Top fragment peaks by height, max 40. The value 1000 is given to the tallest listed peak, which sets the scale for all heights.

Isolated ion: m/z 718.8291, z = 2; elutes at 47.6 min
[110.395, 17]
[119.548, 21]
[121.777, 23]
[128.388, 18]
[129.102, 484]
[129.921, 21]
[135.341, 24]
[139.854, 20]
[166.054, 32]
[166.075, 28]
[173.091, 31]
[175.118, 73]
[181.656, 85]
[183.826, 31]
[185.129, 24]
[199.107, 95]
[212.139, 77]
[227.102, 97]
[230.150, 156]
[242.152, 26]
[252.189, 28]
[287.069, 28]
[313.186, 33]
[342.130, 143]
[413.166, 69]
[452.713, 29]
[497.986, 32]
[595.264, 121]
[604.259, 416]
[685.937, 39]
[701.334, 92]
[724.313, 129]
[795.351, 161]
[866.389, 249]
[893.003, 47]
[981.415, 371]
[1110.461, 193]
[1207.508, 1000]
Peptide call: TKPEDAAESMAMR - 99%
PTMs: none; Elemental formula: C57H97N17O22S2; Monoisotopic mass: 1435.6435 Da; Intensity explained: 73%; Backbone bonds with an ion: 8 of 12; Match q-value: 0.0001; Order not fixed by the main ion series: T1-K2, S9-M12
Interpreted peaks: 175.118 is y1, 199.107 is internal-PE-CO, 212.139 is b2-H2O, 227.102 is internal-PE, 230.150 is b2, 342.130 is internal-PED, 413.166 is internal-PEDA, 595.264 is y5, 604.259 is y11^2+, 724.313 is y6, 795.351 is y7, 866.389 is y8, 981.415 is y9, 1110.461 is y10, 1207.508 is y11

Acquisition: The sample derives from Mycobacterium tuberculosis H37Rv. Proteolytic enzyme: trypsin. The data come from Orbitrap Eclipse.